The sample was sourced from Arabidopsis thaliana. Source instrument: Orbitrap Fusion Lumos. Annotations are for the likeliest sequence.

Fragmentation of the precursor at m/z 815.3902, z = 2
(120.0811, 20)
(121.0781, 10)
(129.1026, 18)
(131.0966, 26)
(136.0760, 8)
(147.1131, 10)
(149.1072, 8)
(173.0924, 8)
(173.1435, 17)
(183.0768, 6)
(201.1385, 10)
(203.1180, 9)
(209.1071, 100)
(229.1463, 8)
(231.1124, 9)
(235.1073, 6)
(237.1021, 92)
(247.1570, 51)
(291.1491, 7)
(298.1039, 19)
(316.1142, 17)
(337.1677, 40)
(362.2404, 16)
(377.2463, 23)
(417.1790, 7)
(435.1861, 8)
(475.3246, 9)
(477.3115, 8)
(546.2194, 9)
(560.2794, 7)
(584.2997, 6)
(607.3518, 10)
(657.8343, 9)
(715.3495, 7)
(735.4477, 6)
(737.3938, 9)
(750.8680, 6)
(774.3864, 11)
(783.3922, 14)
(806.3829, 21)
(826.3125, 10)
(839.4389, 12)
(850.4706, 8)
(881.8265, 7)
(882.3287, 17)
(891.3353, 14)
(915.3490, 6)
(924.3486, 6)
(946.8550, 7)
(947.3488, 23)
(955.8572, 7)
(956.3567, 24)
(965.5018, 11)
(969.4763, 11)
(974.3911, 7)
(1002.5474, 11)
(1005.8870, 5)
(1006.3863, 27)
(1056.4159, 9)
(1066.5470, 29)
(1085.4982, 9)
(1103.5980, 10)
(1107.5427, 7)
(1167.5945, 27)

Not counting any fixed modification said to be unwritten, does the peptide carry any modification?
Yes (oxidation on M9).

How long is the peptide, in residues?
Length: 14 residues.

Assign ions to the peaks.
mz,ion
147.1131,y1 +K
362.2404,y3 +SK
475.3246,y4 +L
735.4477,y6 +M(ox)I
850.4706,y7 +D
965.5018,y8 +D
1066.5470,y9 +T
1167.5945,y10 +T
584.2997,y10^2+
657.8343,y11^2+ +F
715.3495,y12^2+ +D
750.8680,y13^2+ +A
316.1142,b3 +EAD
129.1026,y1-H2O
1002.5474,y9-CH4SO
1103.5980,y10-CH4SO
183.0768,b2-H2O
298.1039,b3-H2O
546.2194,b5-H2O
173.0924,a2
783.3922,parent-CH4SO^2+
806.3829,parent-H2O^2+
435.1861,int. ADFT
120.0811,imm F

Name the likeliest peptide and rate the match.
EADFTTDDM(ox)ILSKK, probability 0.99